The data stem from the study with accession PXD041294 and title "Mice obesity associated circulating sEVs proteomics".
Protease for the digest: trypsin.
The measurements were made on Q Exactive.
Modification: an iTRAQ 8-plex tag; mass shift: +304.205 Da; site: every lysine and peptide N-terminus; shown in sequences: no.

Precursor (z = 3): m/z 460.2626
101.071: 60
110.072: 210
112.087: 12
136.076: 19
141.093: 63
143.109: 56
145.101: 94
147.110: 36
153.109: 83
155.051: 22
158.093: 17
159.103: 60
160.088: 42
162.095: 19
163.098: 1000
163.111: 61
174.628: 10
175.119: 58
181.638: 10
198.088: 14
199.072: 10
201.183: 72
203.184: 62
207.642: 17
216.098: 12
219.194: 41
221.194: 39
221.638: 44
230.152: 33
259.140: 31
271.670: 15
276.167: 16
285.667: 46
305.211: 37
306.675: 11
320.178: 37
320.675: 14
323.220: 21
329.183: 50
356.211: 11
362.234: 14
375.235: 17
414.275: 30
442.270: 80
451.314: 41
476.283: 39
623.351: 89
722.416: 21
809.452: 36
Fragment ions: 175.12 (y1); 276.17 (y2); 375.24 (y3); 476.28 (y4); 623.35 (y5); 722.42 (y6); 809.45 (y7); 442.27 (b1); 221.64 (b1^2); 285.67 (b2^2); 329.18 (b3^2); 158.09 (y1-NH3); 259.14 (y2-NH3); 320.18 (b3-H2O^2); 320.68 (b3-NH3^2); 414.28 (a1); 101.07 (imm Q); 110.07 (imm H); 112.09 (imm R-NH3); 305.21 (tag ion)
Possible identities: {"HQSVFTVTR": "99%"}
Chemical formula: C54[13C]7H99N18[15N]O17 | Monoisotopic mass: 1377.7672 Da | Precursor mass error: -0.9 ppm | Bonds covered: 8 of 8 | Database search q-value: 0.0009 | Observed mass: 1377.766 Da | Residues whose order the peaks leave open: none